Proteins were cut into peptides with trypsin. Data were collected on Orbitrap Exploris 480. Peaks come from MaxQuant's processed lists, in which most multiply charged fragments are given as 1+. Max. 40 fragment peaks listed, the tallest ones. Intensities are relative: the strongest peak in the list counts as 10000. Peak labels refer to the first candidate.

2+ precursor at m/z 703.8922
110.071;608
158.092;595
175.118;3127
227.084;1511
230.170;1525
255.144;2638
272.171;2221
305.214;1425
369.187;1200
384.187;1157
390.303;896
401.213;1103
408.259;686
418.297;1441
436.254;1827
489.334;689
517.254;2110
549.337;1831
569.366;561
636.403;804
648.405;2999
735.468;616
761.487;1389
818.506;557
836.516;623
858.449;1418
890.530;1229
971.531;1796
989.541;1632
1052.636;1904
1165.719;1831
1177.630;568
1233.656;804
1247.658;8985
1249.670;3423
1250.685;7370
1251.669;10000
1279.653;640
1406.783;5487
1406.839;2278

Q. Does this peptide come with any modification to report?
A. Yes, the peptide is modified: a TMTpro tag on the N-terminus.

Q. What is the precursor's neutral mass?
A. 1405.770 Da, the result of (m/z minus 1.00728) times 2.

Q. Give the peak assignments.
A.
y1-NH3 158.092
y1 175.118
y2-NH3 255.144
y2 272.171
whole tag 305.214
y3-NH3 369.187
a1 408.259
b1 436.254
y4 517.254
b2 549.337
b3 648.405
b4 761.487
y7 858.449
b5 890.530
y8 971.531
precursor 1406.783

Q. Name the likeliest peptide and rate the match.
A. {"(tmtpro)-MIVIEMNPR": "99%"}

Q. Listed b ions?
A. b1, b2, b3, b4 and b5.

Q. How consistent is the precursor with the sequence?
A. Referenced to the computed m/z of 703.8946, the error is -3.4 ppm.

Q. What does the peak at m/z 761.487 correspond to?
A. Ion: b4. m/z: 761.487. Corresponds to the first 4 residues (MIVI), charge 1+.

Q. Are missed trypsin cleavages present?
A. None present.